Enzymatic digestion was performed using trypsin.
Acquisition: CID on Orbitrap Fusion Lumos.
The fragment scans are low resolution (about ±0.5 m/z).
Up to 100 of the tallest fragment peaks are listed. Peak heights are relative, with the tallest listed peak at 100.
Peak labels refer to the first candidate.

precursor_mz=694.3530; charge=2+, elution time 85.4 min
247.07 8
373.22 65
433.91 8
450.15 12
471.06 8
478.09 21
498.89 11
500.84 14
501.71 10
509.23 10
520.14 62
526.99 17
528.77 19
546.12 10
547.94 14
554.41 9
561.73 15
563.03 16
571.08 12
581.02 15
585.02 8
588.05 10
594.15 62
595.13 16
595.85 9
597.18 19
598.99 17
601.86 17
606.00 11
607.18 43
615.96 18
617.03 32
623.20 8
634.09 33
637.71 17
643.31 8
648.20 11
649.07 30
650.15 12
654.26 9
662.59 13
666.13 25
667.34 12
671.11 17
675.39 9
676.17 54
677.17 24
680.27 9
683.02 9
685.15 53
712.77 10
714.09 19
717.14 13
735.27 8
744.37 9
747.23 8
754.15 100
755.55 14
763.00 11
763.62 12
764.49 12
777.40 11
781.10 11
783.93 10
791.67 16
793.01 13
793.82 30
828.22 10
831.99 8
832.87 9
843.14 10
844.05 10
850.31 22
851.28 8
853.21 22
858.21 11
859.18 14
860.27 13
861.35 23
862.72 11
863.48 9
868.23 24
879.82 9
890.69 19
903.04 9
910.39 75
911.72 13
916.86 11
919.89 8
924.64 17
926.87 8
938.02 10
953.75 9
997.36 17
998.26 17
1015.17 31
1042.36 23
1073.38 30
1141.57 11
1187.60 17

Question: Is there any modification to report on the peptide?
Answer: No modifications to list.

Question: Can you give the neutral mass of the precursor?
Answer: Applying (m/z − 1.00728) × 2 yields 1386.691 Da.

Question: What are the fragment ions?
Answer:
  373.22 y3
  520.14 y4
  607.18 y5
  754.15 y6
  853.21 y7
  910.39 y8
  1073.38 y9
  1187.60 y10
  594.15 y10^2
  478.09 b4
  634.09 b6
  781.10 b7
  868.23 b8
  1015.17 b9
  850.31 b8-H2O
  997.36 b9-H2O
  450.15 a4
  685.15 precursor-H2O^2

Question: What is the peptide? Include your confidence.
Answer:
#1 SLNYGVFSFPTR (almost certain)

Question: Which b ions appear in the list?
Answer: b4, b6, b7, b8 and b9.